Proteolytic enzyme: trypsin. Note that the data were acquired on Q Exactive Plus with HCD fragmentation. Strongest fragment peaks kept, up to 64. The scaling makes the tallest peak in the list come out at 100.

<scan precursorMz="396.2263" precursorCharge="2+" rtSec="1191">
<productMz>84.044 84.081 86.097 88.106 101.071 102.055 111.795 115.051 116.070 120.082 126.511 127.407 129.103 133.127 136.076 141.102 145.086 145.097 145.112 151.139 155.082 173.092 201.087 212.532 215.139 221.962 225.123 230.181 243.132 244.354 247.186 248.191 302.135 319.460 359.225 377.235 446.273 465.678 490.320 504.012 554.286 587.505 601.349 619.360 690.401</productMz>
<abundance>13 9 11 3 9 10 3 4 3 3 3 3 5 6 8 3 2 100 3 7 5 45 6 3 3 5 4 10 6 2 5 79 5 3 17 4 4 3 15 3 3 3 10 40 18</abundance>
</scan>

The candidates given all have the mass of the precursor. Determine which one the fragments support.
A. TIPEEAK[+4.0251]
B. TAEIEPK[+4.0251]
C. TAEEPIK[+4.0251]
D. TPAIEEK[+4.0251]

The answer is TAEIEPK[+4.0251], option B.

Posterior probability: 99%
Assigned peaks: a2 145.10 | y2 248.19 | b2 173.09 | y5 619.36 | y6 690.40 | y3-H2O 359.23 | y4 490.32 | E-H2O immonium 84.04 | L/I immonium 86.10 | E immonium 102.06 | y5-H2O 601.35 | y2-H2O 230.18 | y1 151.14 | y1-H2O 133.13 | int(AE) 201.09 | int(EI) 243.13 | b3 302.14 | b2-H2O 155.08 | y3 377.24 | int(EI-H2O) 225.12 | int(EI-CO) 215.14